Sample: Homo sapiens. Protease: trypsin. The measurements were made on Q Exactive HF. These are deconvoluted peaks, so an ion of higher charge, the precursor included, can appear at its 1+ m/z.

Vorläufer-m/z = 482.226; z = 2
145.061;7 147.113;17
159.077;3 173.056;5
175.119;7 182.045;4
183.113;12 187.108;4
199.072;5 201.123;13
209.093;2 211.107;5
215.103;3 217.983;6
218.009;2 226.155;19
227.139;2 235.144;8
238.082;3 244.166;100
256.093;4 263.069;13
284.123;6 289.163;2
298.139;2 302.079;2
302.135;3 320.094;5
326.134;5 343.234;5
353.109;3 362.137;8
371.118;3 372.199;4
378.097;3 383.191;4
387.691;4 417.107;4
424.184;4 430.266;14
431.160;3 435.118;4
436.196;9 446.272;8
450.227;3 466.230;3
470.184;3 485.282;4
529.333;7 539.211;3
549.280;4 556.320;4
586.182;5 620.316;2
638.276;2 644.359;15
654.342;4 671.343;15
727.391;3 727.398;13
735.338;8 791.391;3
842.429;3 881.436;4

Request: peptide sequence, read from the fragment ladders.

The precursor sits at m/z 482.226 with charge 2+, so the neutral mass is 962.437 Da.

Starting from water plus a proton (19.018), the y series reads from the C-terminus:
y1 147.113: +128.095 = K
y2 244.166: +97.053 = P
y3 343.234: +99.068 = V
y4 430.266: +87.032 = S
y5 529.333: +99.067 = V
y6 644.359: +115.026 = D
y7 791.391: +147.032 = M(+15.99)
From the last y ion to the whole peptide (MH+): 172.05 = perhaps D + G (order unknown)

Beginning at a proton (1.007), read the b ions from the N-terminus:
b2 173.056: +172.049 = perhaps D + G (order unknown)
b3 320.094: +147.038 = M(+15.99)
b4 435.118: +115.024 = D

So far the sequence reads [172.049 Da]M[Oxidation]DVSVPK, with masses in place of the unread parts.

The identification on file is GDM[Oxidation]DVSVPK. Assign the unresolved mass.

GD accounts for the 172.049 gap (calc. 172.048).
Whole peptide: calculated 962.438 Da, measured 962.437.

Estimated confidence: 0.99
Interpreted peaks:
| m/z | ion |
|---|---|
| 145.061 | a(2) |
| 147.113 | y(1) |
| 173.056 | b(2) |
| 187.108 | int(VS) |
| 215.103 | int(DV) |
| 226.155 | y(2)-H2O |
| 227.139 | y(2)-NH3 |
| 244.166 | y(2) |
| 256.093 | b(3)-CH4SO |
| 263.069 | int(DM[Oxidation]) |
| 284.123 | int(DVS-H2O) |
| 302.079 | b(3)-H2O |
| 302.135 | int(DVS) |
| 320.094 | b(3) |
| 343.234 | y(3) |
| 362.137 | int(M[Oxidation]DV) |
| 371.118 | b(4)-CH4SO |
| 378.097 | int(DM[Oxidation]D) |
| 387.691 | y(7)-NH3 2+ |
| 417.107 | b(4)-H2O |
| 430.266 | y(4) |
| 435.118 | b(4) |
| 450.227 | parent-CH4SO 2+ |
| 529.333 | y(5) |
| 644.359 | y(6) |
| 727.398 | y(7)-CH4SO |
| 791.391 | y(7) |
| 842.429 | y(8)-CH4SO |